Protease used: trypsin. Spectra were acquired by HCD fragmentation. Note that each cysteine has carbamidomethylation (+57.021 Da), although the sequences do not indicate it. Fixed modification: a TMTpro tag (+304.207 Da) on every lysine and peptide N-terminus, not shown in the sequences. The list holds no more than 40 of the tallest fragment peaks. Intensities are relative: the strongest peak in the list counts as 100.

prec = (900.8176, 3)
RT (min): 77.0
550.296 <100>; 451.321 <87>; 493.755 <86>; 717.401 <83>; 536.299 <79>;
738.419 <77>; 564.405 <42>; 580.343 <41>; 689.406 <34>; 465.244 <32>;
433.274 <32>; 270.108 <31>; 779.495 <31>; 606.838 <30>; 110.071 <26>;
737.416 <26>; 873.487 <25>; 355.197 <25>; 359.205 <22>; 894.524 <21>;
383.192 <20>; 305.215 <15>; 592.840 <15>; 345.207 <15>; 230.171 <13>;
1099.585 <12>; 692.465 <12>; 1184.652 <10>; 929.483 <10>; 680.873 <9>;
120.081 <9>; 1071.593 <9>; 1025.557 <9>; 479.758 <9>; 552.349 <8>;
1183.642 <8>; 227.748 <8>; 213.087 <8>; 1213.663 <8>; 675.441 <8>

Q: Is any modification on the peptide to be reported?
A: No modification to report.

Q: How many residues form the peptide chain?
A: The peptide has 19 residues.

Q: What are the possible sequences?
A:
1. QFHPDGLIFGTGTMDSQIK [secure, 99%]

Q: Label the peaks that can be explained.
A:
mz,ion
110.071,imm(H)
120.081,imm(F)
213.087,internal PD
270.108,internal PDG
305.215,intact tag
359.205,b3(2+)
383.192,internal PDGL
433.274,b1
451.321,y1
465.244,b5(2+)
493.755,b6(2+)
550.296,b7(2+)
552.349,a2
564.405,y2
580.343,b2
606.838,b8(2+)
675.441,y3-NH3
689.406,a3
692.465,y3
717.401,b3
779.495,y4
894.524,y5
929.483,b5
1025.557,y6
1071.593,a7
1099.585,b7
1183.642,y8
1184.652,y8+i

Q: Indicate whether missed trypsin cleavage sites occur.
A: It has none.